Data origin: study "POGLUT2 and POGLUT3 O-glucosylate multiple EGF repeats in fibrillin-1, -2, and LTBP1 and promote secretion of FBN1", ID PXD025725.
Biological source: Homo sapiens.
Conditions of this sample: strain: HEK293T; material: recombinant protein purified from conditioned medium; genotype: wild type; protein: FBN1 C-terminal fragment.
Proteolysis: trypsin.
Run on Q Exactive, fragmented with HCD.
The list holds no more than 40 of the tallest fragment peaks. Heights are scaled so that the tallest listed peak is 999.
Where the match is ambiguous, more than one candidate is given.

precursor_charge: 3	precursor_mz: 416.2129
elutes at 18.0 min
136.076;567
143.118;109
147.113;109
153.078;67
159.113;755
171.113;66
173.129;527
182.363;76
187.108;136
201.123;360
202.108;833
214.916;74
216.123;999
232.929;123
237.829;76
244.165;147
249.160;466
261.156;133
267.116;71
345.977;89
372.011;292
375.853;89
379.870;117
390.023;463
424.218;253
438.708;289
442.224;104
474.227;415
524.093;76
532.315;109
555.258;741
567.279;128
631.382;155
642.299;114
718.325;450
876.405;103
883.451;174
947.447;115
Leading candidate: LSVASFNHM(ox)PK (0.99)
PTMs: oxidation on M9
Elemental formula: C55H87N15O16S
Explained intensity: 24%
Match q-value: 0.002
Protein match: Slit homolog 2 protein (SLIT2, O94813)
Position in protein: 190-200
Order not shown by the fragments: S5-F6, N7-M9
Peak labels: [(147.11, "y1"), (173.13, "a2"), (201.12, "b2"), (244.17, "y2"), (438.71, "y7^2"), (442.22, "y8-64^2"), (474.23, "y8^2"), (567.28, "y10^2"), (642.30, "y5"), (876.41, "y7"), (947.45, "y8")]